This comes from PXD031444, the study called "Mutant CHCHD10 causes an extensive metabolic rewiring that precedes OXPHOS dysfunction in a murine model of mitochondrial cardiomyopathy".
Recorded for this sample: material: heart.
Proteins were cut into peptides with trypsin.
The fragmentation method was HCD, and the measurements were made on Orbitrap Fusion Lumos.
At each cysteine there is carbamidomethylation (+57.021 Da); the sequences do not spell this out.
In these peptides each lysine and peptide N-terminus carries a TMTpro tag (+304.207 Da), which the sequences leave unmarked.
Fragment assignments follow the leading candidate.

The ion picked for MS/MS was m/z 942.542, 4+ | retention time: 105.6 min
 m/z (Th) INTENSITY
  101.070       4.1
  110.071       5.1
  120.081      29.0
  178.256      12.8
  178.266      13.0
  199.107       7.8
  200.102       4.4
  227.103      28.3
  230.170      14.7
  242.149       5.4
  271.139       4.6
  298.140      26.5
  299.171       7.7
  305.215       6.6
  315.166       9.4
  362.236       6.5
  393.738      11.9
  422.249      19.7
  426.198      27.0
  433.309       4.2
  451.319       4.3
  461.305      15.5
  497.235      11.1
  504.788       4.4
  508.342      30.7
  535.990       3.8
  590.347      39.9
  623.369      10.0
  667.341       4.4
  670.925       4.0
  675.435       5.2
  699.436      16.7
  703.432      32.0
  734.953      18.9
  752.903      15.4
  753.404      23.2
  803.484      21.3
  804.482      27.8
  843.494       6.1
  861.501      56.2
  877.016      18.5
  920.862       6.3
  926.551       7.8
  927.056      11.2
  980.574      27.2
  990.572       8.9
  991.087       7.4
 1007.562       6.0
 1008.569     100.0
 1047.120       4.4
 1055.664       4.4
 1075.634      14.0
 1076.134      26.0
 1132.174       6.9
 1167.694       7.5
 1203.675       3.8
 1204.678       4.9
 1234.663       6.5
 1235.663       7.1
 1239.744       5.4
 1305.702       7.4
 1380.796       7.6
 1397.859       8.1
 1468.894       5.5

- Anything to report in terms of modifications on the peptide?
  No, nothing to report.

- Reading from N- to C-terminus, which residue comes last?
  K, that is, lysine.

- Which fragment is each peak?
  451.319 (y1+), 508.342 (y2+), 623.369 (y3+), 1055.664 (y4+), 670.925 (y7++), 1397.859 (y8+), 699.436 (y8++), 1468.894 (y9+), 734.953 (y9++), 803.484 (y10++), 535.990 (y10+++), 877.016 (y11++), 926.551 (y12++), 990.572 (y13++), 1047.120 (y14++), 1075.634 (y15++), 1132.174 (y16++), 1167.694 (y17++), 362.236 (b1+), 461.305 (b2+), 590.347 (b3+), 703.432 (b4+), 804.482 (b5+), 861.501 (b6+), 1008.569 (b7+), 1234.663 (b9+), 1305.702 (b10+), 843.494 (b6-H2O+), 433.309 (a2+), 675.435 (a4+), 980.574 (a7+), 199.107 (PE-CO internal), 200.102 (AQ internal), 227.103 (PE internal), 242.149 (LQ internal), 271.139 (AQA internal), 298.140 (PEA internal), 299.171 (GLQ internal), 426.198 (PEAQ internal), 497.235 (PEAQA internal), 101.070 (Imm-Q), 110.071 (Imm-H), 120.081 (Imm-F), 305.215 (whole tag), 927.056 (y12++ isotope), 1076.134 (y15++ isotope), 1235.663 (b9+ isotope)

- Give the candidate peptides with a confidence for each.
  GVEITGFPEAQALGLQVFHAGTALKDGK (confidence 0.99)

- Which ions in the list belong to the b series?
  b1, b2, b3, b4, b5, b6, b7, b9 and b10.

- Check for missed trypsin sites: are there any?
  1 missed: after K25.

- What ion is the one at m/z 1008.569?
  m/z 1008.569 = b7+; the first 7 residues (GVEITGF), charge 1+.

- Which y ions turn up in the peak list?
  y1, y2, y3, y4, y7, y8, y9, y10, y11, y12, y13, y14, y15, y16 and y17.